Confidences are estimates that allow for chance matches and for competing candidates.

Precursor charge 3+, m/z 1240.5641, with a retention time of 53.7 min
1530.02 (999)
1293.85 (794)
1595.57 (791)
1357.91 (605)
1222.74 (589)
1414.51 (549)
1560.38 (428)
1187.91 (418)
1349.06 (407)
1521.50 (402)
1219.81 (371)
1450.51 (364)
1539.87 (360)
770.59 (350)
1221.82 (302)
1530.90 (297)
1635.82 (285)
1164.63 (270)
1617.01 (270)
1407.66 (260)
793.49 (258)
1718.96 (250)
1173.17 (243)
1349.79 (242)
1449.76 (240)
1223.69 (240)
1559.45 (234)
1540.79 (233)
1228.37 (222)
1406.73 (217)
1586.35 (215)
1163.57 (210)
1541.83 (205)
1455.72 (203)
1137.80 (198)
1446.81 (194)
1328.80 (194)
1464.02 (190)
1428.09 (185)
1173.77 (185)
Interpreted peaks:
y6	793.49
y9 +EQI	1163.57
y11 +NE	1406.73
y13 +ND	1635.82
y19²⁺	1137.80
y20²⁺ +A	1173.17
y22²⁺ +IQ	1293.85
y23²⁺ +Q	1357.91
y24²⁺ +L	1414.51
y25²⁺ +A	1449.76
y27²⁺ +MC[+57.0215]	1595.57
b13	1446.81
b25²⁺	1407.66
b26²⁺ +I	1464.02
y21-H2O²⁺	1228.37
y26²⁺ or b27²⁺	1530.02
b28²⁺ or y27-H2O²⁺	1586.35
Call: EDASQMC[+57.0215]ALQIQAEHASTLNDNEEQIMLC[+57.0215]IEK
Match confidence: 90%
Elemental formula: C151H247N43O58S4; Theoretical neutral mass: 3718.6583 Da; Precursor error: +3.3 ppm; Matched intensity: 48%; Cleavages seen: 12 of 31; Residues the ladder does not order: E1-Q5, M6-C7, I11-Q12, E14-L19, N20-D21, N22-E23, E24-Q25, M27-K32

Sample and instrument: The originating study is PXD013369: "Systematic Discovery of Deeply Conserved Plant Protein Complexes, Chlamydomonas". Derived from Chlamydomonas reinhardtii. The protein sample was treated with trypsin for digestion. Fragmentation used: CID. Fragment m/z values are accurate only to about 0.5.